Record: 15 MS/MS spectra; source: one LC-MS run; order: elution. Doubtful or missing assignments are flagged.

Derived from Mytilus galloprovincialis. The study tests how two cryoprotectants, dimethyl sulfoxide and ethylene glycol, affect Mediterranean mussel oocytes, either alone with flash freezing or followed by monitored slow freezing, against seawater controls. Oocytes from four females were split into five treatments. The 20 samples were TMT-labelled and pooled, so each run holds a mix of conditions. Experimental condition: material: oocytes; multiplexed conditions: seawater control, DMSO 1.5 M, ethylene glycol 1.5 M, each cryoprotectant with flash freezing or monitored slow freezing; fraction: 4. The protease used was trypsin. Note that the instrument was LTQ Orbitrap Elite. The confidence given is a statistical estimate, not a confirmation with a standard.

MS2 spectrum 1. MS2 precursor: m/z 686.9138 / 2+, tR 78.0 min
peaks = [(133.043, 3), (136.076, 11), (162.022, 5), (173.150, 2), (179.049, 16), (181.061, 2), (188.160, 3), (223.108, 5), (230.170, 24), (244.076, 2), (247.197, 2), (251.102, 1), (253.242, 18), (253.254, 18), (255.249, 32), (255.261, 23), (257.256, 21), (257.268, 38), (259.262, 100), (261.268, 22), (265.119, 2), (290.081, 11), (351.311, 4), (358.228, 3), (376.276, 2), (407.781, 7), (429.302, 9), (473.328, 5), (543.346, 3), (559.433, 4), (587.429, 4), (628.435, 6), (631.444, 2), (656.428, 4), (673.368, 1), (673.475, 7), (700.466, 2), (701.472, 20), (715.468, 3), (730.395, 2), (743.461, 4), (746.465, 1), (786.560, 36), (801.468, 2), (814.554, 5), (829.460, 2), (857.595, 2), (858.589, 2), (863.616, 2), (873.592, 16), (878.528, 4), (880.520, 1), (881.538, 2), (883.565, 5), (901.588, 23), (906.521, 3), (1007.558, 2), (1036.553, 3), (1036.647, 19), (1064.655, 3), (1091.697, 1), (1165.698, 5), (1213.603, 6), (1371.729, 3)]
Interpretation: [TMT6plex]-QISN[Deamidated]GVAPK[TMT6plex]
Estimated confidence: fair, 65%
Marked peaks: whole tag = 230.170, y2 = 473.328, b1 = 358.228, y1 = 376.276, b5 = 730.395, a6 = 801.468, b6 = 829.460, b4 = 673.368

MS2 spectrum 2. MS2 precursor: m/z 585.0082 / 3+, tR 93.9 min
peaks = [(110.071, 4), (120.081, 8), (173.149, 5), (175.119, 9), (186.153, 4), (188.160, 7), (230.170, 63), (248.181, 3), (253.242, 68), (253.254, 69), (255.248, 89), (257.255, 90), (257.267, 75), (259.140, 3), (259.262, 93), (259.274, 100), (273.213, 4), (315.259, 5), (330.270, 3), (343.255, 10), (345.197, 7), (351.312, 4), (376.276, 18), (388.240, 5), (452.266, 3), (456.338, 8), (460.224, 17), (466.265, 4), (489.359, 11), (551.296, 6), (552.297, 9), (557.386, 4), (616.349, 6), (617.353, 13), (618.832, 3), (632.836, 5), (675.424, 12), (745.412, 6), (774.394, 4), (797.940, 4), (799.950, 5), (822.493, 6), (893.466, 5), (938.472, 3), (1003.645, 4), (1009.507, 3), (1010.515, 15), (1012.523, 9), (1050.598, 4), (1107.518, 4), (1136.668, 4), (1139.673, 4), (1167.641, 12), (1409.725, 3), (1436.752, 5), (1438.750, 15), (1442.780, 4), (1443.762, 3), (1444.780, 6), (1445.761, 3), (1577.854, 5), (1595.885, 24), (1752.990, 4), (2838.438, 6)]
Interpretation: [TMT6plex]-N[Deamidated]DK[TMT6plex]NFGELK[TMT6plex]
Estimated confidence: good, 85%
Marked peaks: whole tag = 230.170, y1 = 376.276, b2 = 460.224, y4 = 675.424, y2 = 489.359, immonium F = 120.081, b1 = 345.197, y5 = 822.493, b7++ = 632.836, b4++ = 466.265

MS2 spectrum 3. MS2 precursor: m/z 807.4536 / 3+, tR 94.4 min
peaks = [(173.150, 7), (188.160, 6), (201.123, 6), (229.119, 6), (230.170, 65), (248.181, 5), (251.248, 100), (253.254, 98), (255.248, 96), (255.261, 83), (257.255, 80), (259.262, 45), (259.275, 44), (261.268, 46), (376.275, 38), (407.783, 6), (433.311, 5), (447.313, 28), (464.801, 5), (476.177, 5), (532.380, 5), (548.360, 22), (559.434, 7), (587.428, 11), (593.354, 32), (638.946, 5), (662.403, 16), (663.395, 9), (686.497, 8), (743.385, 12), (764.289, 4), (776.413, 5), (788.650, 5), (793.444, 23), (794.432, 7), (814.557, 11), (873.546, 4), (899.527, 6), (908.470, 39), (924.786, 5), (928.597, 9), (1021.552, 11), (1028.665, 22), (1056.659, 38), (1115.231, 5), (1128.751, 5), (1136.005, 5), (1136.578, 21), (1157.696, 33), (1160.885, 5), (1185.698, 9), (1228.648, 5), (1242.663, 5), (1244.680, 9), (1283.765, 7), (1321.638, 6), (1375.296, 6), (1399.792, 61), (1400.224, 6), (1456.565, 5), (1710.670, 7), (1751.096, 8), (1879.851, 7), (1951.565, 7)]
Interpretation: [TMT6plex]-K[TMT6plex]VQGGQEVDIN[Deamidated]MNTAK[TMT6plex]
Estimated confidence: firm, 99%
Marked peaks: whole tag = 230.170, b9 = 1399.792, y6 = 908.470, y1 = 376.275, b6 = 1056.659, a7 = 1157.696, b7++ = 593.354, y2 = 447.313, y5 = 793.444, y3 = 548.360, a6 = 1028.665, y8 = 1136.578, y4 = 662.403, b1 = 587.428, y7 = 1021.552, b3 = 814.557, b5 = 928.597, b7 = 1185.698, b2 = 686.497, a1 = 559.434, b3++ = 407.783, y5-NH3 = 776.413, b5++ = 464.801

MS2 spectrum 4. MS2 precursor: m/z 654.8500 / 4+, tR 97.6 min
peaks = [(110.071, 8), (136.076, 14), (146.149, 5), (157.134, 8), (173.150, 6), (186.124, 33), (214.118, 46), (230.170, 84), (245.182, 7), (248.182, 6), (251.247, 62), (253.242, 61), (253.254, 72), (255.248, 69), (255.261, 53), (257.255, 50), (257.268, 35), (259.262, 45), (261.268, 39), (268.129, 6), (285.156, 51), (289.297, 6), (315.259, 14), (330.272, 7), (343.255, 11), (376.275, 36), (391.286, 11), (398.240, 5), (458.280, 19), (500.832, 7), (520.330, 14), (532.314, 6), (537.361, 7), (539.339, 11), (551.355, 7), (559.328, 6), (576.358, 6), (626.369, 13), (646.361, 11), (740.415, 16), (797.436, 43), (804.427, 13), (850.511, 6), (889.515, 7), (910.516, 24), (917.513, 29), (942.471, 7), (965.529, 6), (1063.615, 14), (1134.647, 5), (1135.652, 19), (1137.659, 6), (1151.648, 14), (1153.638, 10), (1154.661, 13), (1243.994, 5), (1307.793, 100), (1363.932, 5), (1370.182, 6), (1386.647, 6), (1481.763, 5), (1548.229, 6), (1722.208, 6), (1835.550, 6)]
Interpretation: [TMT6plex]-K[TMT6plex]VTVNTEMTPDSN[Deamidated]GYSGK[TMT6plex]
Estimated confidence: tentative, 50%
Marked peaks: whole tag = 230.170, y1 = 376.275, y5 = 740.415, immonium Y = 136.076, y3 = 520.330, b5++ = 500.832, y7 = 942.471, b6++ = 551.355, y11 = 1386.647

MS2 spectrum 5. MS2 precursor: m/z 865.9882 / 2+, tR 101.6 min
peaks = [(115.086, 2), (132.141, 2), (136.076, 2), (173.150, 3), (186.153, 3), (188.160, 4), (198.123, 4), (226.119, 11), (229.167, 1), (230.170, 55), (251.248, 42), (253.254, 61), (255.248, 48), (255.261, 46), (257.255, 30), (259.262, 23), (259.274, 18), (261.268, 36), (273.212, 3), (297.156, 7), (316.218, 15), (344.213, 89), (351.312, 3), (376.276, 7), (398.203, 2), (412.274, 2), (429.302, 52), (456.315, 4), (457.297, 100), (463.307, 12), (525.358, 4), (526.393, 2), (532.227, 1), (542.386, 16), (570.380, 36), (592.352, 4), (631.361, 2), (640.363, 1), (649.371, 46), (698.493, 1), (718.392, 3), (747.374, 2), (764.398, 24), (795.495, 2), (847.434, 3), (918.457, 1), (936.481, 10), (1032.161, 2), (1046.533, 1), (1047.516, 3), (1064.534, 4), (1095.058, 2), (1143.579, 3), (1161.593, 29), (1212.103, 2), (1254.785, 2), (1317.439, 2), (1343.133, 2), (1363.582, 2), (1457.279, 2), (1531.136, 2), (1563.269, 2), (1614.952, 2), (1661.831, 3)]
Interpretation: [TMT6plex]-NLIPQATN[Deamidated]GESK[TMT6plex]
Estimated confidence: firm, 99%
Marked peaks: b2 = 457.297, b1 = 344.213, whole tag = 230.170, a2 = 429.302, y4 = 649.371, b3 = 570.380, y9 = 1161.593, y5 = 764.398, a3 = 542.386, a1 = 316.218, y2 = 463.307, internal-PQ = 226.119, y7 = 936.481, y1 = 376.276, internal-PQA = 297.156, y3 = 592.352, y8 = 1064.534, internal-PQ-CO = 198.123, y9-H2O = 1143.579, y6-H2O = 847.434, y8-NH3 = 1047.516, internal-PQAT = 398.203, y4-H2O = 631.361, y5-NH3 = 747.374, b5 = 795.495, y8-H2O = 1046.533

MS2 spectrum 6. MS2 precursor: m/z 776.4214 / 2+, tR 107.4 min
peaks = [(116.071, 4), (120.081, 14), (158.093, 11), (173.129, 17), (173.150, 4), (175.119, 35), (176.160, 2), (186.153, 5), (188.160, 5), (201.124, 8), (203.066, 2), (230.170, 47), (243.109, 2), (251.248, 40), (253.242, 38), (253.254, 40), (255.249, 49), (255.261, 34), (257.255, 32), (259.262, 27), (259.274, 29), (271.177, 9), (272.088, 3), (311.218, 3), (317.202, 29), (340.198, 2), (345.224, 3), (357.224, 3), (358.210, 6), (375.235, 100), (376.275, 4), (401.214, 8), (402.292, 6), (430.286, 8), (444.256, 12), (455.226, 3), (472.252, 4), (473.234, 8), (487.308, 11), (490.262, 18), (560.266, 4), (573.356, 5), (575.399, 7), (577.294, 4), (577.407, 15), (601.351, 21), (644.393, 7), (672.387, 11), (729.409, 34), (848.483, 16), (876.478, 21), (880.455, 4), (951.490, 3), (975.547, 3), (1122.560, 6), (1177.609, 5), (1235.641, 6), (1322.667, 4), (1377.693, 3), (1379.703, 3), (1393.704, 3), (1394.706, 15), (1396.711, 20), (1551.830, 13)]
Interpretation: [TMT6plex]-SLGNAGFVSN[Deamidated]SIR
Estimated confidence: firm, 99%
Marked peaks: y3 = 375.235, whole tag = 230.170, y1 = 175.119, b6 = 729.409, b1 = 317.202, b4 = 601.351, b7 = 876.478, y4 = 490.262, internal-SI-CO = 173.129, a7 = 848.483, immonium F = 120.081, precursor = 1551.830, b5 = 672.387, b3 = 487.308, y1-NH3 = 158.093, y2-NH3 = 271.177, b2 = 430.286, y4-NH3 = 473.234, internal-SI = 201.124, a5 = 644.393, a2 = 402.292, y11 = 1122.560, y12 = 1235.641, y3-NH3 = 358.210, a4 = 573.356, b10 = 1177.609, y5 = 577.294, y4-H2O = 472.252, y8 = 880.455, y5-NH3 = 560.266, y9 = 951.490, b8 = 975.547, y3-H2O = 357.224, internal-SN[Deamidated] = 203.066, internal-GNA = 243.109

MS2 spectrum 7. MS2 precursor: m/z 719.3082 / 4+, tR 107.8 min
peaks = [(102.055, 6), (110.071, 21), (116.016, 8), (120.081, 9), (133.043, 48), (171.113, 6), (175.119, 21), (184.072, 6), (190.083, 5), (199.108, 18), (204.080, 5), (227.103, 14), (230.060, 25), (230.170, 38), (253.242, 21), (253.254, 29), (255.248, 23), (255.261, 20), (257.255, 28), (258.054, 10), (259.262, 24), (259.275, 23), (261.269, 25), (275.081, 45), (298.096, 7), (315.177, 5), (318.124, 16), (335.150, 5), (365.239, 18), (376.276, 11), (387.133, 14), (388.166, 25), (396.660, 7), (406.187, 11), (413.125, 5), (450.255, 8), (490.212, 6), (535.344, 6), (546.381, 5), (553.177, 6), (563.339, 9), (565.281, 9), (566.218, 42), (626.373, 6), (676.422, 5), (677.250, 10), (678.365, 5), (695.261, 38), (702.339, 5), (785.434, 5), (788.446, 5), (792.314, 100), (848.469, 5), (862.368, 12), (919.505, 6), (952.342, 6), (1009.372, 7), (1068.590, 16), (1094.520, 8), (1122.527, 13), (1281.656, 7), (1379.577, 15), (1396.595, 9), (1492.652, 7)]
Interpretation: [TMT6plex]-C[Carbamidomethyl]NLFC[Carbamidomethyl]HDGYILGAN[Deamidated]GC[Carbamidomethyl]PEC[Carbamidomethyl]AC[Carbamidomethyl]R
Estimated confidence: good, 85%
Marked peaks: y6 = 792.314, immonium C(cam) = 133.043, y4 = 566.218, y5 = 695.261, whole tag = 230.170, immonium H = 110.071, y1 = 175.119, y2-NH3 = 318.124, b9-NH3 = 1379.577, internal-C[Carbamidomethyl]PE = 387.133, y3 = 406.187, y5-H2O = 677.250, immonium F = 120.081, b9 = 1396.595, b10-NH3 = 1492.652, y6++ = 396.660, y8 = 1009.372, y7 = 952.342, immonium E = 102.055, y2 = 335.150, internal-C[Carbamidomethyl]HD = 413.125

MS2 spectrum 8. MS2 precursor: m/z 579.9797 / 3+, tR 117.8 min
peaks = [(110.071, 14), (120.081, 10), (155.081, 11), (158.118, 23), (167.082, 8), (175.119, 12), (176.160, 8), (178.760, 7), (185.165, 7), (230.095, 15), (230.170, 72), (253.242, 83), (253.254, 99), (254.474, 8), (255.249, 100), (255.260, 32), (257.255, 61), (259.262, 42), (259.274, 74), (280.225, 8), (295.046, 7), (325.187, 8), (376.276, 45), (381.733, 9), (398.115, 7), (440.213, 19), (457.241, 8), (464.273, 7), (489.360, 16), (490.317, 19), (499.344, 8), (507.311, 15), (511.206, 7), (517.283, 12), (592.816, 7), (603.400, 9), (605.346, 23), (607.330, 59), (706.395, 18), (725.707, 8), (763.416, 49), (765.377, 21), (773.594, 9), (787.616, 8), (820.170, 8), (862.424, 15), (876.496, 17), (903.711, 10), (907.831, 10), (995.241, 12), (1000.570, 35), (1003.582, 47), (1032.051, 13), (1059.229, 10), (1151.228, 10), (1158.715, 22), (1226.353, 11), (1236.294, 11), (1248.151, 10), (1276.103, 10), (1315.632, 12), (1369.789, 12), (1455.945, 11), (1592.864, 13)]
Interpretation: [TMT6plex]-YVDVGIPC[Carbamidomethyl]N[Deamidated]NK[TMT6plex]
Estimated confidence: good, 95%
Marked peaks: whole tag = 230.170, b3 = 607.330, b5 = 763.416, y1 = 376.276, y3 = 605.346, y4 = 765.377, y2 = 490.317, b4 = 706.395, b6 = 876.496, y5 = 862.424

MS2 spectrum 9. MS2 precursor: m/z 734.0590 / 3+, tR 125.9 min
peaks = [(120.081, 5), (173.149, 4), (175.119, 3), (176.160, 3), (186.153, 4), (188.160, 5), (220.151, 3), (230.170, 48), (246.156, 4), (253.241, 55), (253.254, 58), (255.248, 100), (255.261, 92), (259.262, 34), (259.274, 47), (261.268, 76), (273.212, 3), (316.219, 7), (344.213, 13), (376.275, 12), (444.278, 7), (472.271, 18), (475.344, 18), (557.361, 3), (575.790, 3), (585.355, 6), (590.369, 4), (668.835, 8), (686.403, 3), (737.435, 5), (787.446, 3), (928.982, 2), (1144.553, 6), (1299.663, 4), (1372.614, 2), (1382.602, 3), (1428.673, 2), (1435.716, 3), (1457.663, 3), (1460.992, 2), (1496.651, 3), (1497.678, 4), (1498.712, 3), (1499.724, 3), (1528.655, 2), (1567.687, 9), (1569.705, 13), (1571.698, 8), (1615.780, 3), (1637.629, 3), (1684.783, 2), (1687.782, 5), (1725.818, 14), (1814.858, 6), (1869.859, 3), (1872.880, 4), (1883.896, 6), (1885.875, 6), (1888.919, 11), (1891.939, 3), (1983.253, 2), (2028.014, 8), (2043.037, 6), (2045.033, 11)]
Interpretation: [TMT6plex]-NQLTTNPENTVFDVK[TMT6plex] + a sodium ion in place of a proton (+21.982 Da) (site open)
Estimated confidence: good, 90%
Marked peaks: whole tag = 230.170, y2 = 475.344, b2 = 472.271, b13 = 1725.818, b1 = 344.213, y1 = 376.275, a1 = 316.219, a2 = 444.278, b3 = 585.355, immonium F = 120.081, y4 = 737.435, y3 = 590.369, y9 = 1299.663, b5 = 787.446, a3 = 557.361, b4 = 686.403, y14++ = 928.982

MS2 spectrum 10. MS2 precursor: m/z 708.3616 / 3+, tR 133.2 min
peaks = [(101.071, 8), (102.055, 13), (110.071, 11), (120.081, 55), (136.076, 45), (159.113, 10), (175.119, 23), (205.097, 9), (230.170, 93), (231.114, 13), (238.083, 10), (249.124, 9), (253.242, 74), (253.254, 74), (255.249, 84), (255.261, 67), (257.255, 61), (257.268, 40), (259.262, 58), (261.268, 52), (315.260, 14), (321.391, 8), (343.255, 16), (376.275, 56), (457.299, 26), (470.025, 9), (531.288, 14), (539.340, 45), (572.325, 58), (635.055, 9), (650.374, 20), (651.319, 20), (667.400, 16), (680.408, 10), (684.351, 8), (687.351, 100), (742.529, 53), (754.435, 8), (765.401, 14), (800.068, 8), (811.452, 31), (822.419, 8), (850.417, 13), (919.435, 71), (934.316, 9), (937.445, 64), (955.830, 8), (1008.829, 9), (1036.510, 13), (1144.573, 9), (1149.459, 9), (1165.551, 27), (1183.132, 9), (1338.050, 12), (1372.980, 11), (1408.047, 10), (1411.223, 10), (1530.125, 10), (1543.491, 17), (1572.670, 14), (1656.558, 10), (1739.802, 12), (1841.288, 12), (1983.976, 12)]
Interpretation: [TMT6plex]-LNN[Deamidated]DYSVEFGSQYK[TMT6plex]
Estimated confidence: firm, 98%
Marked peaks: b4 = 687.351, whole tag = 230.170, b6-H2O = 919.435, b6 = 937.445, b3 = 572.325, y1 = 376.275, immonium F = 120.081, y2 = 539.340, immonium Y = 136.076, y5 = 811.452, b8 = 1165.551, b2 = 457.299, y3-NH3 = 650.374, y3 = 667.400, b1 = 343.255, a1 = 315.260, b5 = 850.417, immonium E = 102.055, b7 = 1036.510, immonium Q = 101.071, y4 = 754.435, a5 = 822.419

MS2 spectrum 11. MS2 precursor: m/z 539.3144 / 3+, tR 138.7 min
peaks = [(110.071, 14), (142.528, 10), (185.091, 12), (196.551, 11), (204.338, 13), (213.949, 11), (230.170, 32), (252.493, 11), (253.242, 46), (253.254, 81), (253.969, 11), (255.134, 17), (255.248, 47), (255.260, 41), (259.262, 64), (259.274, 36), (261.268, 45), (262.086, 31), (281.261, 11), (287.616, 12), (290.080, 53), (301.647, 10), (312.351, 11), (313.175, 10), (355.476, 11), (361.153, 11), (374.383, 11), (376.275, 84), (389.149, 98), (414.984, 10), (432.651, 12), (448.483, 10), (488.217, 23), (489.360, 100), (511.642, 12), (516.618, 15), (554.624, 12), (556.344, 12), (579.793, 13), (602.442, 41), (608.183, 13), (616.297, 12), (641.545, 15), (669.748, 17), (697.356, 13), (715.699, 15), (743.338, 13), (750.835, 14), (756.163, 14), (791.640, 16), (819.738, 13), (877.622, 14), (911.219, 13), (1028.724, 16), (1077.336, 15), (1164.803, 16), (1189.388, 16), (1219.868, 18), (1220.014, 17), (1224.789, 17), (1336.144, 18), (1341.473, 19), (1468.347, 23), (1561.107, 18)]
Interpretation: C[Carbamidomethyl]EVVPSAASLLIK[TMT6plex]
Estimated confidence: firm, 99%
Marked peaks: y2 = 489.360, b3 = 389.149, y1 = 376.275, b2 = 290.080, y3 = 602.442, whole tag = 230.170, a2 = 262.086, b4 = 488.217, b7 = 743.338, y9-NH3++ = 556.344, a3 = 361.153

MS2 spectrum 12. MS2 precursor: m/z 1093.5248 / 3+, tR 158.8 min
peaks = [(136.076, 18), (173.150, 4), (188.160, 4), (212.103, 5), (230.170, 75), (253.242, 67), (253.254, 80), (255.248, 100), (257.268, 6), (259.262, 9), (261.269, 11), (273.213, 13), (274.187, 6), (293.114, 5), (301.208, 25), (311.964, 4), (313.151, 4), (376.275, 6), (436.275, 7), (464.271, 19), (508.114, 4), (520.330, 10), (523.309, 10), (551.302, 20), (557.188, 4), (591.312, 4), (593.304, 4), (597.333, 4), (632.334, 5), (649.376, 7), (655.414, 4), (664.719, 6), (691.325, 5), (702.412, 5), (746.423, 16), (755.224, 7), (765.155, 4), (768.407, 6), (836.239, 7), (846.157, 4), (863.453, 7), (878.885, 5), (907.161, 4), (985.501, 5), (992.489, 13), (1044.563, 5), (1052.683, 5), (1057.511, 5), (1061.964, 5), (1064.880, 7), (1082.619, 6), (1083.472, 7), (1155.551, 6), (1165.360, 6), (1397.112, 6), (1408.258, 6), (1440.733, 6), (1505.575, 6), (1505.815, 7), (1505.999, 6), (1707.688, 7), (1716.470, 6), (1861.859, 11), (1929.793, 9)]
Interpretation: [TMT6plex]-AYSPNTEYVYEYEAQLATGMPEGSK[TMT6plex] + a sodium ion in place of a proton (+21.982 Da) (site open)
Estimated confidence: good, 90%
Marked peaks: whole tag = 230.170, b1 = 301.208, b3 = 551.302, b2 = 464.271, immonium Y = 136.076, b7 = 992.489, a1 = 273.213, y3 = 520.330, a3 = 523.309, a2 = 436.275, b6 = 863.453, y5 = 768.407, b8 = 1155.551, y12 = 1440.733, y1 = 376.275, y8 = 1057.511, internal-PNT = 313.151

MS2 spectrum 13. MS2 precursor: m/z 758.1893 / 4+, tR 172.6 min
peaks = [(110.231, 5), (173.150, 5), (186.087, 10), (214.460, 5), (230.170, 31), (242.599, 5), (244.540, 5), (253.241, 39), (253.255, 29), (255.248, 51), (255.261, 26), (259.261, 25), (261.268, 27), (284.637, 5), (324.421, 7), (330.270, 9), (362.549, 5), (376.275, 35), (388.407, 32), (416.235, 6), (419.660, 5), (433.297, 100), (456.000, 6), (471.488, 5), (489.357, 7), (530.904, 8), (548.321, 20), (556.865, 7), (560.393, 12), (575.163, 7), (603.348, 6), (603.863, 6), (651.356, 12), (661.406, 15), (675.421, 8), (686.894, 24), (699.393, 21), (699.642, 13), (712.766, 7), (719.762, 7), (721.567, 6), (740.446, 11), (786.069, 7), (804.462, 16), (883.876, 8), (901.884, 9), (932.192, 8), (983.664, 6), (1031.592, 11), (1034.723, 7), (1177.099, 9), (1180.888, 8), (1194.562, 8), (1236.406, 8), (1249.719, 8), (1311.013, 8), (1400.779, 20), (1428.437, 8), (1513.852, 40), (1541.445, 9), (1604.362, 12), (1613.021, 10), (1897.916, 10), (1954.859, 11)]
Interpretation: [TMT6plex]-ADIK[TMT6plex]DENGVLVLTTANIEDALK[TMT6plex]
Estimated confidence: good, 90%
Marked peaks: b10 = 1513.852, y1 = 376.275, whole tag = 230.170, b9 = 1400.779, y5 = 804.462, y3 = 560.393, b8++ = 651.356, y7 = 1031.592, y4 = 675.421, y2 = 489.357, b2 = 416.235

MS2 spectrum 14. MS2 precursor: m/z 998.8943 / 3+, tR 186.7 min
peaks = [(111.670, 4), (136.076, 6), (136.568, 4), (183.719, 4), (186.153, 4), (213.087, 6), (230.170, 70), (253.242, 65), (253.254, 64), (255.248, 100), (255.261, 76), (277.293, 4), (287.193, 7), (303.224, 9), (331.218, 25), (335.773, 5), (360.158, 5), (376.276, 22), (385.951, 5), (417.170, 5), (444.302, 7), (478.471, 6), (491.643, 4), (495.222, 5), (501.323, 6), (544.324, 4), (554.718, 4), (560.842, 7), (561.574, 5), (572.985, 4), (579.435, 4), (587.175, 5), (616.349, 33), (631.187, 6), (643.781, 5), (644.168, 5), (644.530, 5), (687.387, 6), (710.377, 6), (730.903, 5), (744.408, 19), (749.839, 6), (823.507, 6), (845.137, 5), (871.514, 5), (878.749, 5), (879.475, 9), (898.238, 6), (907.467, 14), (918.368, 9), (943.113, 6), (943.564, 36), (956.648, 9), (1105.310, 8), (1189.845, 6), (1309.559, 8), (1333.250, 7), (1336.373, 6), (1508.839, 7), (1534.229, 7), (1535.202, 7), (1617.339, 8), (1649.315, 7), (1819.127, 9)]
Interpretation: [TMT6plex]-TIGN[Deamidated]AGYPDFISDIK[TMT6plex]PILEDK[TMT6plex]
Estimated confidence: good, 90%
Marked peaks: whole tag = 230.170, y6 = 943.564, b4 = 616.349, b1 = 331.218, y1 = 376.276, b6 = 744.408, b7 = 907.467, a7 = 879.475, a1 = 303.224, b2 = 444.302, immonium Y = 136.076, b5 = 687.387, b3 = 501.323, internal-PDF = 360.158

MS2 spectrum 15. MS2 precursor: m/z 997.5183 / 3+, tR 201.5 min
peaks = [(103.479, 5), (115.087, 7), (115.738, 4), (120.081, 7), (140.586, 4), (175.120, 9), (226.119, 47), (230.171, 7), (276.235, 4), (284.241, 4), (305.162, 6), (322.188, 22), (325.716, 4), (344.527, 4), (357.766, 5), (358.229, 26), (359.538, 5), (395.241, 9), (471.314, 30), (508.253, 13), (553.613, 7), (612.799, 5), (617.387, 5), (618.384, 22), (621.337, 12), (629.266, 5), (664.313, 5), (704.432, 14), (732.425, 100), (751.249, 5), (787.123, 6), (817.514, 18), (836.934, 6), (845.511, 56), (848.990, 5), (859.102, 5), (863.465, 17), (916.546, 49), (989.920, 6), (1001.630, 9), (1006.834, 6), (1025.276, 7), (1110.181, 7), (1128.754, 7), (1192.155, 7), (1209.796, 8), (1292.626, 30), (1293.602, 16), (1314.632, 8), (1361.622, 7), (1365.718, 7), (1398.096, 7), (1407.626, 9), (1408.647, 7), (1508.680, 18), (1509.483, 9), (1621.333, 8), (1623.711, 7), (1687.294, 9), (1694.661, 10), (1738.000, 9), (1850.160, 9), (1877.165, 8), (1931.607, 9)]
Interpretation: [TMT6plex]-QIFNLAIPQIDTN[Deamidated]GNEELEIGEFR
Estimated confidence: fair, 75%
Not ruled out: [TMT6plex]-QIFNLAIPQIDTNGN[Deamidated]EELEIGEFR, speculative, 15%
The doubt is over which residue is modified.
Marked peaks (top candidate): b4 = 732.425, b5 = 845.511, b6 = 916.546, y3++ = 226.119, b2 = 471.314, y11 = 1292.626, b1 = 358.229, b3 = 618.384, y2 = 322.188, a5 = 817.514, y13 = 1508.680, y7 = 863.465, a4 = 704.432, y4 = 508.253, y5 = 621.337, y1 = 175.120, y14 = 1623.711, immonium F = 120.081, whole tag = 230.171, y2-NH3 = 305.162